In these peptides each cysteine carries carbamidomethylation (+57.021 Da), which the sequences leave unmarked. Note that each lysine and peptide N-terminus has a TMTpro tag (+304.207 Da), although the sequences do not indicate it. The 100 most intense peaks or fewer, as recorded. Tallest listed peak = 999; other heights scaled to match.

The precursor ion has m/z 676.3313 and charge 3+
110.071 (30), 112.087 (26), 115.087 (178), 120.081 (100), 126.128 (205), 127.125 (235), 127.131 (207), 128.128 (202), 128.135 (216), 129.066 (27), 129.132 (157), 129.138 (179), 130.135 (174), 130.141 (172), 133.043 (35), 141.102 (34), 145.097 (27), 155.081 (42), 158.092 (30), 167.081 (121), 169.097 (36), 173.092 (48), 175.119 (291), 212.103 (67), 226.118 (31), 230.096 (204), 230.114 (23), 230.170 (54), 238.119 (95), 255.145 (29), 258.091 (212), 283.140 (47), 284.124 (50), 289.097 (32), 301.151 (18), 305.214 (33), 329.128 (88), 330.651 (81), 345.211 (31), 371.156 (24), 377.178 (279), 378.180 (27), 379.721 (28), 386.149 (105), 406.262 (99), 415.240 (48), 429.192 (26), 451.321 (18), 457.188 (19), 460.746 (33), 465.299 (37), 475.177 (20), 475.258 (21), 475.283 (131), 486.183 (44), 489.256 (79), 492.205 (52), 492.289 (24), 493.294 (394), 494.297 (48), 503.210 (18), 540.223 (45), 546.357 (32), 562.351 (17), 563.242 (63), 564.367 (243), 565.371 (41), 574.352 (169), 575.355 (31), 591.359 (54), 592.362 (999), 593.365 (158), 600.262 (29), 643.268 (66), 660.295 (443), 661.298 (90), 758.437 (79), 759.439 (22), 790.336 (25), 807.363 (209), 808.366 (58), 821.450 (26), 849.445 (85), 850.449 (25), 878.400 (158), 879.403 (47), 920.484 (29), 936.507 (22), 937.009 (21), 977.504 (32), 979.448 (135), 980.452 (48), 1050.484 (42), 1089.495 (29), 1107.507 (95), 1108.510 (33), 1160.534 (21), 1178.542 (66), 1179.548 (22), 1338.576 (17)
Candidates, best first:
#1 TSVPCAGATAFPADSDR - 0.99
Modifications: only the fixed ones
Calculated monoisotopic mass: 2025.9750 Da
Explained intensity: 87%
Backbone bonds with an ion: 15 of 16
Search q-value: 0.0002
Protein match: Cysteine protease ATG4B (ATG4B, Q9Y4P1)
Position in protein: 185-201
Protein's organism: Homo sapiens
Peaks accounted for: 175.119 y1 +R | 377.178 y3 +SD | 492.205 y4 +D | 563.242 y5 +A | 660.295 y6 +P | 330.651 y6++ | 807.363 y7 +F | 878.400 y8 +A | 979.448 y9 +T | 1050.484 y10 +A | 1107.507 y11 +G | 1178.542 y12 +A | 1338.576 y13 +C | 406.262 b1 +T | 493.294 b2 +S | 592.362 b3 +V | 849.445 b5 +PC | 920.484 b6 +A | 977.504 b7 +G | 158.092 y1-NH3 | 475.177 y4-NH3 | 643.268 y6-NH3 | 790.336 y7-NH3 | 1089.495 y11-H2O | 1160.534 y12-H2O | 475.283 b2-H2O | 574.352 b3-H2O | 465.299 a2 | 564.367 a3 | 821.450 a5 | 129.066 int(AG) | 141.102 int(PA-CO) | 145.097 int(AT-CO) | 155.081 int(AT-H2O) | 169.097 int(PA) | 173.092 int(AT) | 212.103 int(GAT-H2O) | 230.096 int(PC-CO) | 230.114 int(GAT) | 258.091 int(PC) | 284.124 int(PAD) | 289.097 int(CAG) | 301.151 int(AGAT) | 329.128 int(PCA) | 371.156 int(PADS) | 386.149 int(PCAG) | 457.188 int(PCAGA) | 486.183 int(PADSD) | 112.087 imm(R-NH3) | 120.081 imm(F) | 133.043 imm(C(cam)) | 305.214 whole tag | 126.128 reporter | 127.125 reporter | 127.131 reporter | 128.128 reporter | 128.135 reporter | 129.132 reporter | 129.138 reporter | 130.135 reporter | 130.141 reporter | 378.180 y3 isotope | 494.297 b2 isotope | 565.371 a3 isotope | 575.355 b3-H2O isotope | 593.365 b3 isotope | 661.298 y6 isotope | 808.366 y7 isotope | 850.449 b5 isotope | 879.403 y8 isotope | 980.452 y9 isotope | 1108.510 y11 isotope | 1179.548 y12 isotope

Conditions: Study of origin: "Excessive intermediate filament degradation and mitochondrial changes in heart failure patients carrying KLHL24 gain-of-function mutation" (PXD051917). Sample source (organism): Homo sapiens. The protein sample was treated with trypsin for digestion. The measurements used Orbitrap Exploris 480 as the mass spectrometer and HCD for fragmentation.